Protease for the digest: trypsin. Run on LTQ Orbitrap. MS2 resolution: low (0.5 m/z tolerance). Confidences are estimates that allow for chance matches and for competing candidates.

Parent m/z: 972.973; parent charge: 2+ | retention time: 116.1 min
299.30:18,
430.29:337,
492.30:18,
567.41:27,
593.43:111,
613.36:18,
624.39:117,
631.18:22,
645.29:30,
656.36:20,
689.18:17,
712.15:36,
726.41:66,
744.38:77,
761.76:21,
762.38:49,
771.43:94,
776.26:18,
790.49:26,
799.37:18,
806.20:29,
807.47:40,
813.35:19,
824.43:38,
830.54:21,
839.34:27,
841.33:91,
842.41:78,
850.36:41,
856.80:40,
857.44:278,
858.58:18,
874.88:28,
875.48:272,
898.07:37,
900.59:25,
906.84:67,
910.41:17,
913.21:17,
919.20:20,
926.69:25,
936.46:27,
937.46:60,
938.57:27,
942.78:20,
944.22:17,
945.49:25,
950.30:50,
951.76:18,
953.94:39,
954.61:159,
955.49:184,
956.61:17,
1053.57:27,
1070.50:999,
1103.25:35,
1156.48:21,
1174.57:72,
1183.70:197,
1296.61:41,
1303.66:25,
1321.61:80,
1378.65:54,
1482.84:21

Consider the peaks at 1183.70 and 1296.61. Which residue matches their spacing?
The difference is 112.91, which corresponds to leucine or isoleucine (L/I), residue mass 113.08.

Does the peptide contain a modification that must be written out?
No modification to report.

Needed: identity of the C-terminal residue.
It is asparagine (N).

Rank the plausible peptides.
VMTMGELLPMAFGPSHLN
Certainty: almost certain

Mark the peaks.
567.41 is y5; 624.39 is y6; 631.18 is b6-H2O; 744.38 is b7-H2O; 762.38 is b7; 771.43 is y7; 807.47 is y15²⁺; 824.43 is y8-H2O; 841.33 is b16-H2O²⁺; 842.41 is y8; 857.44 is b8-H2O; 858.58 is b8-H2O+i; 875.48 is b8; 954.61 is b9-H2O; 955.49 is y9-H2O; 956.61 is y9-H2O+i; 1053.57 is y10-NH3; 1070.50 is y10; 1156.48 is b11-H2O; 1174.57 is b11; 1183.70 is y11; 1296.61 is y12; 1303.66 is b12-H2O; 1321.61 is b12; 1378.65 is b13; 1482.84 is y14

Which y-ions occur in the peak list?
y5, y6, y7, y8, y10, y11, y12, y14 and y15.

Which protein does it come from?
Cytidine deaminase (CDD1, Q06549), residues 125 to 142.

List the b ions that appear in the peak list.
b7, b8, b11, b12 and b13.